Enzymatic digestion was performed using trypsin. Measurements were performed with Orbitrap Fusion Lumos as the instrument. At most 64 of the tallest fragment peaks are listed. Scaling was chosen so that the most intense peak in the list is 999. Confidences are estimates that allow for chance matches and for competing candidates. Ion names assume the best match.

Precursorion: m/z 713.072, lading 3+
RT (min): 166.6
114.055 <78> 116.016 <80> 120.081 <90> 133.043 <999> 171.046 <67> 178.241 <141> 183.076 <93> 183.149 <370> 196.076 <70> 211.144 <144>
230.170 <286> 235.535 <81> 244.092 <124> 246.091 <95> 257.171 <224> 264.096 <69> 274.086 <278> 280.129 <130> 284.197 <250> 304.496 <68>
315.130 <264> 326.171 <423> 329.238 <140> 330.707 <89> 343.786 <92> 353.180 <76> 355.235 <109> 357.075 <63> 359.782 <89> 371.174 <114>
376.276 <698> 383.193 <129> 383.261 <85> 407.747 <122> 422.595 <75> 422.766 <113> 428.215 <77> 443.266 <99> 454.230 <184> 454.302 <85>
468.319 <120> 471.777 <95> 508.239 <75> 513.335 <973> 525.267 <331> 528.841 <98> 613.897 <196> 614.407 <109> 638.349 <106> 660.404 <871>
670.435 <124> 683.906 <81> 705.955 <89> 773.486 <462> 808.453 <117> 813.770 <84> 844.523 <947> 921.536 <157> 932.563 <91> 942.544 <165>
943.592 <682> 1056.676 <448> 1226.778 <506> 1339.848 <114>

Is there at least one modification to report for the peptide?
Yes, record acetylation on the N-terminus, carbamidomethylation on C2 and a TMT 6/10/11-plex tag on K17.

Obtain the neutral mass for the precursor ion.
2136.194 Da [(m/z − 1.00728) × 3].

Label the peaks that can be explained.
{"y1 +K[+229.1629]": 376.276, "y2 +H": 513.335, "y2^2": 257.171, "y3 +F": 660.404, "y3^2": 330.707, "y4 +I": 773.486, "y5 +A": 844.523, "y5^2": 422.766, "y6 +V": 943.592, "y7 +L": 1056.676, "y7^2": 528.841, "y9 +GL": 1226.778, "y9^2": 613.897, "y10^2 +I": 670.435, "y11^2 +A": 705.955, "y15^2": 932.563, "b1 +[+42.0106]-A": 114.055, "b2 +C[+57.0215]": 274.086, "a2": 246.091, "int. PL-28": 183.149, "int. PL": 211.144, "int. DQ": 244.092, "int. IGL": 284.197, "int. DQA": 315.130, "int. PLD": 326.171, "int. AIGL": 355.235, "int. C[+57.0215]PL": 371.174, "int. LDQA": 428.215, "int. PLDQ": 454.230, "int. PLDQA": 525.267, "int. PLDQAI": 638.349, "imm. F": 120.081, "imm. C(cam)": 133.043, "whole tag": 230.170}

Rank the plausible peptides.
[+42.0106]-AC[+57.0215]PLDQAIGLLVAIFHK[+229.1629]
Probability: 99%

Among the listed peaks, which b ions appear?
b1 and b2.

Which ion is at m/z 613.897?
Identity of m/z 613.897: y9^2 - the last 9 residues (GLLVAIFHK), charge 2+.